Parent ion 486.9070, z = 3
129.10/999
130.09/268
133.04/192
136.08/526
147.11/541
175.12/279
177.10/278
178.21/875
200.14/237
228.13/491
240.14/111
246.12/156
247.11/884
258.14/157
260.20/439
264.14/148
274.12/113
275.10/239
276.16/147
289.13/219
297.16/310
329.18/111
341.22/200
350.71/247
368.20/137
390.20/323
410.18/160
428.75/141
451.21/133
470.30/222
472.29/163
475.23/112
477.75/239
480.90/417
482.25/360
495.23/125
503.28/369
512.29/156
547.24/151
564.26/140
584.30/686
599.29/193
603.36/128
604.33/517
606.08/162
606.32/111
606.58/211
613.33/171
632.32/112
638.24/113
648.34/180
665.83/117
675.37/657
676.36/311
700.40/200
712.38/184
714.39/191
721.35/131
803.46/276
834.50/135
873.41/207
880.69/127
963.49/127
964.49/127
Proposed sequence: QYGFC[Carbamidomethyl]KATLNEK - 99%
PTMs: carbamidomethylation on C5
Chemical formula: C64H99N17O20S
Mass error: +1.3 ppm
Matched intensity: 45%
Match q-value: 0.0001
Precursor neutral mass: 1457.699 Da
Order taken from the database: G3-F4
Ions assigned:
ion	m/z
y1 +K	147.11
y2 +E	276.16
y3 +N	390.20
y4 +L	503.28
y5 +T	604.33
y6 +A	675.37
y7 +K	803.46
y8 +C[Carbamidomethyl]	963.49
y8++	482.25
y10++ +GF	584.30
y11++ +Y	665.83
y1-H2O	129.10
y1-NH3	130.09
y2-H2O	258.14
y6-H2O++	329.18
b2-H2O	274.12
b2-NH3	275.10
b5-H2O	638.24
a2	264.14
precursor-H2O+++	480.90
immonium C(cam)	133.04
immonium Y	136.08
y8 isotope	964.49

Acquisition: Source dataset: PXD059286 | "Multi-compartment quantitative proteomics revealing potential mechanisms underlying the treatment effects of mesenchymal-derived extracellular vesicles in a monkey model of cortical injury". Biological source: Macaca mulatta. Conditions of this sample: material: depleted plasma; health: cortical injury of primary motor cortex; time: 14 days after injury (before second infusion). Digest: trypsin. These are HCD spectra acquired on Orbitrap Fusion Lumos.